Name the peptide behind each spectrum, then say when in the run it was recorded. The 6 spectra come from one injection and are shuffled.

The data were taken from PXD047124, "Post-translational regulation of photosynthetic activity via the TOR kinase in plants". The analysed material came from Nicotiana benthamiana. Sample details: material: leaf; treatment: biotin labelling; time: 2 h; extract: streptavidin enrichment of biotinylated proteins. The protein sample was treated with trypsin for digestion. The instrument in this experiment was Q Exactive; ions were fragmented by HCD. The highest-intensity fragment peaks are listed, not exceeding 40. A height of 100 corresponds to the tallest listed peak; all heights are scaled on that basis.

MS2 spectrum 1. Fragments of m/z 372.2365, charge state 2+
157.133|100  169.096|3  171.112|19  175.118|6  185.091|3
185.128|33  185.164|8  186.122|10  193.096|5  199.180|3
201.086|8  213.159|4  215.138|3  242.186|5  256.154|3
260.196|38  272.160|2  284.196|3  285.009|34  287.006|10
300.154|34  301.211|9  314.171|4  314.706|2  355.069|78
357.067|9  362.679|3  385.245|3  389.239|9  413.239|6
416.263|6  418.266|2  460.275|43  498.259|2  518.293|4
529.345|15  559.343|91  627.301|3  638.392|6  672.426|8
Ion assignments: 157.133 -> a2 | 171.112 -> int. VA | 185.128 -> b2 | 185.164 -> int. LV-CO | 201.086 -> int. AE | 213.159 -> int. LV | 242.186 -> y2-H2O | 260.196 -> y2 | 284.196 -> b3 | 300.154 -> int. VAE | 314.171 -> int. AEL | 389.239 -> y3 | 413.239 -> int. LVAE | 460.275 -> y4 | 559.343 -> y5 | 672.426 -> y6
Sequences that fit:
- ALVAELK - high
Elution time: 19.3 minutes

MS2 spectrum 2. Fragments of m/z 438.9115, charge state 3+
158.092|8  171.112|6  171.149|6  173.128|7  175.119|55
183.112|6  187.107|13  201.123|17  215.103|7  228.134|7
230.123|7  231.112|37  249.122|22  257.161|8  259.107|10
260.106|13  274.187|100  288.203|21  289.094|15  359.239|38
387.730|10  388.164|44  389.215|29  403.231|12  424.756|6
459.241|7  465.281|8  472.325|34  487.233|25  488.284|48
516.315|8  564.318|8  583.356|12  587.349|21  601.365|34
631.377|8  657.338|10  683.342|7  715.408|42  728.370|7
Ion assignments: 158.092 -> y1-NH3 | 171.112 -> int. IG | 175.119 -> y1 | 187.107 -> int. VD-CO | 215.103 -> int. VD | 228.134 -> int. QV | 257.161 -> y2-NH3 | 260.106 -> b2 | 274.187 -> y2 | 289.094 -> int. C[Carbamidomethyl]Q | 388.164 -> b3 | 389.215 -> y3 | 459.241 -> a4 | 487.233 -> b4 | 488.284 -> y4 | 587.349 -> y5 | 657.338 -> b6 | 715.408 -> y7 | 728.370 -> b7
Sequences that fit:
- VC[Carbamidomethyl]QVIGAVVDVR - very high
Elution time: 28.4 minutes

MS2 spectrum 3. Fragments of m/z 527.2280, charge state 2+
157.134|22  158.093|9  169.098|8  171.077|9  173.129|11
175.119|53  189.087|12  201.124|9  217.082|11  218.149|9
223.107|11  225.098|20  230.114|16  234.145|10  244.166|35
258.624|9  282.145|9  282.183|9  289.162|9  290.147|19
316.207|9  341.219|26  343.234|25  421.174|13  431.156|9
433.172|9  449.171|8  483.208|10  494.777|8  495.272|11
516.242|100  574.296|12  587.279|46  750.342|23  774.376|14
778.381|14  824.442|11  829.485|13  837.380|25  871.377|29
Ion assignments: 158.093 -> y1-NH3 | 169.098 -> int. AP | 175.119 -> y1 | 189.087 -> a2 | 217.082 -> b2 | 258.624 -> y4++ | 290.147 -> y2 | 449.171 -> b4-H2O | 516.242 -> y4 | 587.279 -> y5 | 750.342 -> y6 | 837.380 -> y7
Sequences that fit:
- ESSYAPEDR - very high
Elution time: 11.8 minutes

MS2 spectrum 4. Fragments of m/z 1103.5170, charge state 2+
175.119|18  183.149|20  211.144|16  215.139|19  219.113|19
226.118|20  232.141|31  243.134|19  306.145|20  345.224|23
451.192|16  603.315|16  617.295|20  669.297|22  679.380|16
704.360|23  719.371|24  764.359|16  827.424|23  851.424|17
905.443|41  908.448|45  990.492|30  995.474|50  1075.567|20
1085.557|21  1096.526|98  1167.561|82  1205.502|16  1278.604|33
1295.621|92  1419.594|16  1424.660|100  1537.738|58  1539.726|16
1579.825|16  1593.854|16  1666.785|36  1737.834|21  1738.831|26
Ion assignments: 175.119 -> y1 | 215.139 -> int. EL-CO | 219.113 -> b2 | 232.141 -> y2 | 243.134 -> int. EL | 306.145 -> b3 | 345.224 -> y3 | 451.192 -> b4-H2O | 603.315 -> y5 | 669.297 -> b6 | 704.360 -> y6 | 764.359 -> b7-H2O | 851.424 -> y7 | 908.448 -> y8 | 995.474 -> y9 | 1096.526 -> y10 | 1167.561 -> y11 | 1278.604 -> y12-NH3 | 1295.621 -> y12 | 1424.660 -> y13 | 1537.738 -> y14 | 1666.785 -> y15 | 1737.834 -> y16 | 1738.831 -> y16 isotope
Sequences that fit:
- AFSYAELEQATSGFTEELGR - very high
Elution time: 46.0 minutes

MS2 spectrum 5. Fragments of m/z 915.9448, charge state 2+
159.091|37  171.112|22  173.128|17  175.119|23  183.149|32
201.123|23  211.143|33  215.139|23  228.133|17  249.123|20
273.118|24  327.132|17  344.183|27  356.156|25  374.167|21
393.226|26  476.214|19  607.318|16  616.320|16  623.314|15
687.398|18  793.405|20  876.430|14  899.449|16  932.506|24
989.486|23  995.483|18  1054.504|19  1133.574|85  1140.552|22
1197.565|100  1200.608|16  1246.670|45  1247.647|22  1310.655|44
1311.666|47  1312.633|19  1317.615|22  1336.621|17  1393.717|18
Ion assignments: 159.091 -> immonium W | 175.119 -> y1 | 273.118 -> b3 | 356.156 -> b4-H2O | 374.167 -> b4 | 393.226 -> y3 | 607.318 -> y5 | 793.405 -> y6 | 876.430 -> y7-CH4SO | 1133.574 -> y10-CH4SO | 1140.552 -> y9 | 1197.565 -> y10 | 1310.655 -> y11 | 1311.666 -> y11 isotope | 1393.717 -> y12-CH4SO
Sequences that fit:
- TGNTFLGSLM[Oxidation]WVDFAR - very high
Elution time: 47.5 minutes

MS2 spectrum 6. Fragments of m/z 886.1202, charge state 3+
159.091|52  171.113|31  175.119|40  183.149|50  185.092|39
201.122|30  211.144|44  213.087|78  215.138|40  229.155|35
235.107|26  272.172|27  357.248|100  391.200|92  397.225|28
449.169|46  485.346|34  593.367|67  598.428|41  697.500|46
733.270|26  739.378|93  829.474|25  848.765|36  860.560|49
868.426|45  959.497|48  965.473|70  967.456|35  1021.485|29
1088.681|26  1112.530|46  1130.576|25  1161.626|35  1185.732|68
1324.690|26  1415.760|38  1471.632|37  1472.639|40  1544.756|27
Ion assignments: 159.091 -> immonium W | 183.149 -> a2 | 185.092 -> int. DP-CO | 211.144 -> b2 | 213.087 -> int. DP | 357.248 -> y3 | 397.225 -> b3 | 485.346 -> y4 | 593.367 -> y10++ | 598.428 -> y5 | 697.500 -> y6 | 733.270 -> int. PEFEDD | 739.378 -> b6 | 860.560 -> y7 | 959.497 -> y16++ | 965.473 -> b8 | 1088.681 -> y9 | 1112.530 -> b9 | 1130.576 -> y19++ | 1185.732 -> y10 | 1471.632 -> b12 | 1472.639 -> b12 isotope
Sequences that fit:
- IPWIDNPEFEDDPDLYVLKPIK - very high
Elution time: 46.7 minutes